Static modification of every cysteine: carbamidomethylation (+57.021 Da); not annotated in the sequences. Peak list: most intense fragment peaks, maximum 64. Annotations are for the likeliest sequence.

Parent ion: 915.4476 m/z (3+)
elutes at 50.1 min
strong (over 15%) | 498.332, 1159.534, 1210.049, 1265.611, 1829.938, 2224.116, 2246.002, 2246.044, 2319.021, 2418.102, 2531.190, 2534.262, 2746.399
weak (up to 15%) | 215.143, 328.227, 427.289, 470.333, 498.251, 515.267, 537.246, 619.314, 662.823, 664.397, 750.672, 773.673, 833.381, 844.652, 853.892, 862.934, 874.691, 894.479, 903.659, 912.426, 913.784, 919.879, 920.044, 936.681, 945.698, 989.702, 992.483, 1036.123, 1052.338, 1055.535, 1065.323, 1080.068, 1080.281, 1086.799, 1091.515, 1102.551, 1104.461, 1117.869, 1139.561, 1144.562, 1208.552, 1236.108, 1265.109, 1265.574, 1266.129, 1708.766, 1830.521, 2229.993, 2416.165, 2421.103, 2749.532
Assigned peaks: no ion series assigned
Top candidate: no reliable match
Precursor neutral mass: 2743.321 Da

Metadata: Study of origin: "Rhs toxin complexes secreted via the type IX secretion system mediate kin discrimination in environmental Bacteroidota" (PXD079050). The sample originates from Chryseobacterium nematophagum. Sample conditions: material: culture supernatant (secreted proteins); time: overnight culture; extract: TCA precipitation. Protease for the digest: trypsin. Instrument used: timsTOF HT.